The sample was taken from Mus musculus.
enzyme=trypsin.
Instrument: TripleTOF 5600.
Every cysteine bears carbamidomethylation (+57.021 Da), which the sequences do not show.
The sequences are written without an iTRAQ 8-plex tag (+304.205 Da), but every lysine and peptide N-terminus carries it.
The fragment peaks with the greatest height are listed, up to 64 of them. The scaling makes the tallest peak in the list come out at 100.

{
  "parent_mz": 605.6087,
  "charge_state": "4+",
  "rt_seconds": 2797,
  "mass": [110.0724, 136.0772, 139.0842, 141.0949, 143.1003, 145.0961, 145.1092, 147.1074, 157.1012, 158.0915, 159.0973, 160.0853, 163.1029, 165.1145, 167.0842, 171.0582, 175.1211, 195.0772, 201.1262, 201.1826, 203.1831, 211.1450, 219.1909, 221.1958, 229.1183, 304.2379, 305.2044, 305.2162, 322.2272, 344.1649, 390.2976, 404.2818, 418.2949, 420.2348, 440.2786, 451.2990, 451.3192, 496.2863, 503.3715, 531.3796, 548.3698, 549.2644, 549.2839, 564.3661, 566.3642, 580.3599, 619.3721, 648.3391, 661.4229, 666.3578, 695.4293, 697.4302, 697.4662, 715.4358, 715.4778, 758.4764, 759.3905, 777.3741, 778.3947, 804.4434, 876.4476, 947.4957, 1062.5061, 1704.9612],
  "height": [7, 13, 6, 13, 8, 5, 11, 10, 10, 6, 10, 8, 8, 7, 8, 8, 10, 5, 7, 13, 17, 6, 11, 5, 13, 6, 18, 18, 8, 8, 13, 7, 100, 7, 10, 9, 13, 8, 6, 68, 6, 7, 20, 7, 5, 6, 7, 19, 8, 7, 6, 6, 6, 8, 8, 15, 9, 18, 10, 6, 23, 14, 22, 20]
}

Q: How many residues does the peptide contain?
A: 16 residues.

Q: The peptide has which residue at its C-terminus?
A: R, that is, arginine.

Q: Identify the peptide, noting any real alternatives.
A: LLPSPLKDAVEVSTWR
Assignment confidence: near certain, 99%

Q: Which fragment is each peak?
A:
| m/z | ion |
|---|---|
| 158.09 | y1-17 |
| 175.12 | y1 |
| 211.15 | int. LP |
| 229.12 | int. VE |
| 344.16 | y2-17 |
| 390.30 | a1 |
| 418.29 | b1 |
| 531.38 | b2 |
| 549.28 | y4 |
| 619.37 | int. KDA |
| 648.34 | y5 |
| 697.47 | b4-18 |
| 715.48 | b4 |
| 759.39 | y6-18 |
| 777.37 | y6 |
| 804.44 | y11(2+) |
| 876.45 | y7 |
| 947.50 | y8 |
| 1062.51 | y9 |
| 1704.96 | y12 |

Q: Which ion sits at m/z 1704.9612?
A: m/z 1704.9612 is y12: the last 12 residues (PLKDAVEVSTWR), charge 1+.

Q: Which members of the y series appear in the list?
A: y1, y4, y5, y6, y7, y8, y9, y11 and y12.

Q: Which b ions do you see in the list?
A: b1, b2 and b4.